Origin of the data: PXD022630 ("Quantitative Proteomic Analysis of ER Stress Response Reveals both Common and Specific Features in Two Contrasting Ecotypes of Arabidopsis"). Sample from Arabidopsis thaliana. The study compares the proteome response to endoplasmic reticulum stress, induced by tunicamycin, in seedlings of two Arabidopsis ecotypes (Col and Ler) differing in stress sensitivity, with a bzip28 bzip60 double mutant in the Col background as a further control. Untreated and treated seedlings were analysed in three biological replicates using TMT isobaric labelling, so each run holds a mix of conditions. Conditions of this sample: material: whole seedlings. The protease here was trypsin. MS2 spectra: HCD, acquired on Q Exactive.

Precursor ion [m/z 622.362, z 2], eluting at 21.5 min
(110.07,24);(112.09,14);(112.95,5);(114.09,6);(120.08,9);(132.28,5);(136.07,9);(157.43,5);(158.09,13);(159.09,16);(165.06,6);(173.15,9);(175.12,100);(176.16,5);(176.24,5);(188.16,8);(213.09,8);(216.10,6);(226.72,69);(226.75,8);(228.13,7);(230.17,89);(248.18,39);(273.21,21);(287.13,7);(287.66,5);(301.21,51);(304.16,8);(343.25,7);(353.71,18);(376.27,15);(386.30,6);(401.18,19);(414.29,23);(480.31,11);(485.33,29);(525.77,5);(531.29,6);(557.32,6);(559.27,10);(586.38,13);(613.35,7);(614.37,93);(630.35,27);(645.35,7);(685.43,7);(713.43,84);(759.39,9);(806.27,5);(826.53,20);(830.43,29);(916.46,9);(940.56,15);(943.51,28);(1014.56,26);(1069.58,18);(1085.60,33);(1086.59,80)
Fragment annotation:
y1 +R: 175.12
y2 +E: 304.16
y4 +IN: 531.29
y5 +V: 630.35
y6 +E: 759.39
y7 +A: 830.43
y8 +L: 943.51
b1 +[+229.1629]-A: 301.21
b2 +L: 414.29
b3 +A: 485.33
b4 +E: 614.37
b5 +V: 713.43
b6 +I: 826.53
b7 +N: 940.56
b8 +E: 1069.58
y1-NH3: 158.09
y2-NH3: 287.13
y3-NH3: 401.18
a1: 273.21
a2: 386.30
a4: 586.38
a5: 685.43
precursor-H2O++: 613.35
internal IN: 228.13
immonium R-NH3: 112.09
tag ion: 230.17
Likeliest peptide: [+229.1629]-ALAEVINER
Confidence: confident, 99%
Mods: a TMT 6/10/11-plex tag on the N-terminus | Elemental formula: C51[13C]4H95N14[15N]O17 | Theoretical neutral mass: 1242.7135 Da | Share of listed intensity explained: 61% | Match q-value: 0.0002 | Observed mass: 1242.709 Da | Residues the ladder does not order: none